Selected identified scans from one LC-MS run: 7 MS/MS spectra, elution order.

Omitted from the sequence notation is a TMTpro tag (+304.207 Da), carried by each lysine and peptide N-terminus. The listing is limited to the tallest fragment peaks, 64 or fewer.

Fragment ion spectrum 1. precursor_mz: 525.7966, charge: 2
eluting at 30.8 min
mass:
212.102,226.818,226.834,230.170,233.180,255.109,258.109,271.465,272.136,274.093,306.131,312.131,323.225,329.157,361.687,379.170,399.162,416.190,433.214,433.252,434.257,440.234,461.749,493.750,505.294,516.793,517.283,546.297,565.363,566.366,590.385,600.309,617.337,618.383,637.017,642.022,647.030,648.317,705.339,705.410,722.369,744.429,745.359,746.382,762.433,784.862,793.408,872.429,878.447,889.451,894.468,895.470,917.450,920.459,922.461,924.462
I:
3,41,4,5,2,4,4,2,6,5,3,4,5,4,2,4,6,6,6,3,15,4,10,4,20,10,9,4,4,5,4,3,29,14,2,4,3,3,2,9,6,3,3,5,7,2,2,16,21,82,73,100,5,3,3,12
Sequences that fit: {"EALSGNR": "firm"}
Chemical formula: C37[13C]7H76N12[15N]2O15; Error: -0.3 ppm; Cleavages seen: 5 of 6; Source protein: Transglycosylase SLT domain-containing protein (Bd0645, Q6MQ40); Taxon: Bdellovibrio bacteriovorus
Peak annotations: 617.337 is y6+; 505.294 is b2+; 434.257 is b1+; 618.383 is b3+; 516.793 is precursor-H2O++; 705.410 is b4+; 517.283 is precursor-NH3++; 762.433 is b5+; 433.214 is y4+; 416.190 is y4-NH3+; 272.136 is y2-NH3+; 590.385 is a3+; 546.297 is y5+; 329.157 is y3-NH3+; 600.309 is y6-NH3+

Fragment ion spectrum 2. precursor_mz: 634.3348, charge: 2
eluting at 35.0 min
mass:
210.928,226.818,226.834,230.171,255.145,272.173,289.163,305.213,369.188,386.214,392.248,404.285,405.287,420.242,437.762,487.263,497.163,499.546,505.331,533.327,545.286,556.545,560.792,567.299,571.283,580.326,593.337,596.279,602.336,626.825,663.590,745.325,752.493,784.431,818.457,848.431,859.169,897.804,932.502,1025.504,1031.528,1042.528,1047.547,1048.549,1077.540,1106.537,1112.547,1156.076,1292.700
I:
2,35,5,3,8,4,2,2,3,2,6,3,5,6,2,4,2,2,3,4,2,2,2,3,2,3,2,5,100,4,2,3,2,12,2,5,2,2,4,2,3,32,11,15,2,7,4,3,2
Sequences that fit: {"DLM(ox)TTNPR": "good"}
Chemical formula: C46[13C]7H91N13[15N]2O18S; Error: -1.0 ppm; Cleavages seen: 5 of 7; Source protein: Polysialic acid capsule expression protein (kpsF, Q6MPN9); Taxon: Bdellovibrio bacteriovorus
Peak annotations: 602.336 is precursor-CH4SO++; 784.431 is y7-CH4SO+; 255.145 is y2-NH3+; 392.248 is a1+; 420.242 is b1+; 848.431 is y7+; 487.263 is y4+; 272.173 is y2+; 533.327 is b2+; 932.502 is b6-CH4SO+; 369.188 is y3-NH3+; 505.331 is a2+; 571.283 is y5-NH3+; 818.457 is b5-CH4SO+; 305.213 is intact tag; 386.214 is y3+

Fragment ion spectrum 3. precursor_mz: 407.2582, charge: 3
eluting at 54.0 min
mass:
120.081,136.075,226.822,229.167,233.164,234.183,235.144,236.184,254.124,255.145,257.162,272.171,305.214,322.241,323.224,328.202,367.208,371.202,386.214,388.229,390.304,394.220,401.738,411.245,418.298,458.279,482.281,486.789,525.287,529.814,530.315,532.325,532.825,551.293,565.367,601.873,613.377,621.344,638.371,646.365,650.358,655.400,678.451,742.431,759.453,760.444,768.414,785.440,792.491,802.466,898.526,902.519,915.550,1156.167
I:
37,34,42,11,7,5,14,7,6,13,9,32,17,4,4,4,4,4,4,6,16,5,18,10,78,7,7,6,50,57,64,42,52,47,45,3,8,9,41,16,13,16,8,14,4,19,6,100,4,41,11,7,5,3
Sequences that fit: {"IFLNRPR": "firm"}
Chemical formula: C50[13C]7H95N15[15N]2O12; Error: +0.5 ppm; Cleavages seen: 5 of 6; Source protein: Shikimate synthase (aroK, Q6MHP6); Taxon: Bdellovibrio bacteriovorus
Peak annotations: 785.440 is y6-NH3+; 418.298 is b1+; 525.287 is y4-NH3+; 565.367 is b2+; 638.371 is y5-NH3+; 802.466 is y6+; 120.081 is immonium F; 272.171 is y2+; 401.738 is y6++; 305.214 is intact tag; 390.304 is a1+; 655.400 is y5+; 255.145 is y2-NH3+; 411.245 is y3-NH3+; 678.451 is b3+; 792.491 is b4+; 328.202 is y5++

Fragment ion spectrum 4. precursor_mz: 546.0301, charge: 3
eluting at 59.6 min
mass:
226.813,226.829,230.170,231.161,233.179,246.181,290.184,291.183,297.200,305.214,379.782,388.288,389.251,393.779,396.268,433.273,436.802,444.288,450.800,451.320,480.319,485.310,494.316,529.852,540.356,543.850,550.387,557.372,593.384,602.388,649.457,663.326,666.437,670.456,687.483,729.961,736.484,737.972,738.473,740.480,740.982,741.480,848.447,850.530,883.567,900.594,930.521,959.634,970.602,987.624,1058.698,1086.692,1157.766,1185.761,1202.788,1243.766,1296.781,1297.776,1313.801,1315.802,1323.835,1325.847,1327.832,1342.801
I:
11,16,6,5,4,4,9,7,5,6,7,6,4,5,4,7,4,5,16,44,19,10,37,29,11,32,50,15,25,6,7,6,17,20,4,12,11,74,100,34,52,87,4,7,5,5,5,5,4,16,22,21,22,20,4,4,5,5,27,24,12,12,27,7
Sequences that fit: {"RILVNSVVK": "firm"}
Chemical formula: C62[13C]14H136N16[15N]4O18; Error: -0.5 ppm; Cleavages seen: 7 of 8; Source protein: Long-chain-fatty-acid--CoA ligase (fadD, Q6MM42); Taxon: Bdellovibrio bacteriovorus
Peak annotations: 550.387 is y2+; 451.320 is y1+; 494.316 is b6++; 543.850 is b7++; 593.384 is b8++; 1058.698 is a7+; 1157.766 is a8+; 1086.692 is b7+; 1185.761 is b8+; 670.456 is b3-NH3+; 987.624 is b6+; 450.800 is b5++; 557.372 is b2-NH3+; 736.484 is y4+; 540.356 is precursor-NH3+++; 485.310 is b6-H2O++; 649.457 is y3+; 850.530 is y5+; 305.214 is intact tag; 393.779 is b4++; 231.161 is b1++; 883.567 is b5-NH3+; 900.594 is b5+; 959.634 is a6+; 687.483 is b3+; 970.602 is b6-NH3+

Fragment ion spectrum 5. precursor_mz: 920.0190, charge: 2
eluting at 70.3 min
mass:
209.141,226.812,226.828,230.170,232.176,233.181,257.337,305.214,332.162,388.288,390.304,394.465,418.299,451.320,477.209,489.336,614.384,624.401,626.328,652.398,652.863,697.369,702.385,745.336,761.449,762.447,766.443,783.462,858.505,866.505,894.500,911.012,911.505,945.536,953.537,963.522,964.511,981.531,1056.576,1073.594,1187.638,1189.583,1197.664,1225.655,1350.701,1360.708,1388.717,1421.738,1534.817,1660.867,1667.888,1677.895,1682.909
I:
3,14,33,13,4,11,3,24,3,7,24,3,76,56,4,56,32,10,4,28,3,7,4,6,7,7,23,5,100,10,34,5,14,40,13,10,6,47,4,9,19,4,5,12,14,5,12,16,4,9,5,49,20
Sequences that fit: {"LAYNQSPFYK": "firm"}
Chemical formula: C75[13C]14H133N15[15N]4O22; Error: +0.6 ppm; Cleavages seen: 9 of 9; Source protein: Tryptophan 2,3-dioxygenase (kynA, Q6MM37); Taxon: Bdellovibrio bacteriovorus
Peak annotations: 858.505 is y4+; 418.299 is b1+; 489.336 is b2+; 451.320 is y1+; 981.531 is b6+; 945.536 is y5+; 894.500 is b5+; 614.384 is y2+; 652.398 is b3+; 305.214 is intact tag; 390.304 is a1+; 766.443 is b4+; 1187.638 is y7+; 1421.738 is y9+; 911.505 is precursor-NH3++; 1350.701 is y8+; 953.537 is a6+; 1225.655 is b8+; 1388.717 is b9+; 963.522 is b6-H2O+; 624.401 is a3+; 866.505 is a5+; 1073.594 is y6+; 761.449 is y3+; 964.511 is b6-NH3+; 1197.664 is a8+; 911.012 is precursor-H2O++; 1056.576 is y6-NH3+; 477.209 is internal-AYNQ; 332.162 is internal-SPF

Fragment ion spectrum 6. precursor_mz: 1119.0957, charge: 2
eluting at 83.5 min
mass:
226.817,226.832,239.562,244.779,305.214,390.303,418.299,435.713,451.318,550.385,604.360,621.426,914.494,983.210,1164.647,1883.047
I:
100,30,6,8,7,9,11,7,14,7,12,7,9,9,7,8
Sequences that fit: {"IADFYEDEVETAVK": "good"}
Chemical formula: C89[13C]14H159N17[15N]4O33; Error: +0.4 ppm; Cleavages seen: 6 of 13; Source protein: PilC bacterial type II secretion system protein (pilC, Q6MMW2); Taxon: Bdellovibrio bacteriovorus
Peak annotations: 451.318 is y1+; 604.360 is b3+; 418.299 is b1+; 914.494 is b5+; 390.303 is a1+; 550.385 is y2+; 621.426 is y3+; 305.214 is intact tag

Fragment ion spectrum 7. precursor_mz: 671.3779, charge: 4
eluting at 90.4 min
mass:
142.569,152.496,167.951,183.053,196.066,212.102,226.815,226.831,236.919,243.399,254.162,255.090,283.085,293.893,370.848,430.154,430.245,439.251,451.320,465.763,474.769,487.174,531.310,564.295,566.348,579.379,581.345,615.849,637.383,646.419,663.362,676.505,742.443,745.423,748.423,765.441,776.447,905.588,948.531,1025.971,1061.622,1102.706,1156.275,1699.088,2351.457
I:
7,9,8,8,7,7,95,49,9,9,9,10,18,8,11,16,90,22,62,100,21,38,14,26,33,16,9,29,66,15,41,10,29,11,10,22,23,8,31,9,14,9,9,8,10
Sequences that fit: {"SGDVLTALVLMQTGNIQADK": "good"}
Chemical formula: C104[13C]14H202N26[15N]4O37S; Error: -3.5 ppm; Cleavages seen: 9 of 19; Source protein: Uncharacterized protein (Bd2030, Q6MLI0); Taxon: Bdellovibrio bacteriovorus
Peak annotations: 637.383 is y3+; 451.320 is y1+; 663.362 is b4+; 566.348 is y2+; 948.531 is b7+; 564.295 is b3+; 776.447 is b5+; 765.441 is y4+; 1061.622 is b8+; 748.423 is y4-NH3+

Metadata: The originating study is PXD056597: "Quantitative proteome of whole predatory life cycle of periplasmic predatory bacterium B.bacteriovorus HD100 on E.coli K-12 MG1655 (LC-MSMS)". The sample derives from Bdellovibrio bacteriovorus HD100. Recorded for this sample: strain: HD100 and K-12 MG1655; material: cell pellet; genotype: wild type; medium: Ca/HEPES buffer. Enzyme: trypsin. MS instrument: Orbitrap Fusion Lumos.